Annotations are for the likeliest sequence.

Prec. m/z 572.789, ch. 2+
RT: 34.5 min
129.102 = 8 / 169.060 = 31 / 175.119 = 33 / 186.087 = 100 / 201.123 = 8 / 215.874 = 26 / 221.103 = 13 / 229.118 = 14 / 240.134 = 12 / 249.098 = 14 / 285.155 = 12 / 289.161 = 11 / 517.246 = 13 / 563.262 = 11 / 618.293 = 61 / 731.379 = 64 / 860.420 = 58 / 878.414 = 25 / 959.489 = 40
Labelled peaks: 169.060: b2-NH3, 175.119: y1, 186.087: b2, 201.123: VE-CO internal, 229.118: VE internal, 285.155: b3, 289.161: y2, 517.246: y4, 618.293: y5, 731.379: y6, 860.420: y7, 959.489: y8
Assignment: GQVELTNNNR [confident, 99%]
PTMs: none
Formula: C45H77N17O18
Intensity explained: 80%
Bonds covered: 7 of 9
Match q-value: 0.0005
Protein: MAM and LDL-receptor class A domain-containing protein 1 (MALRD1, A0A2B4S394)
Residues: 1477-1486
Protein's organism: Stylophora pistillata
Order taken from the database: G1-Q2

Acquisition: Organism(s): Stylophora pistillata. The proteins underwent trypsin digestion. Spectra were acquired on Q Exactive HF.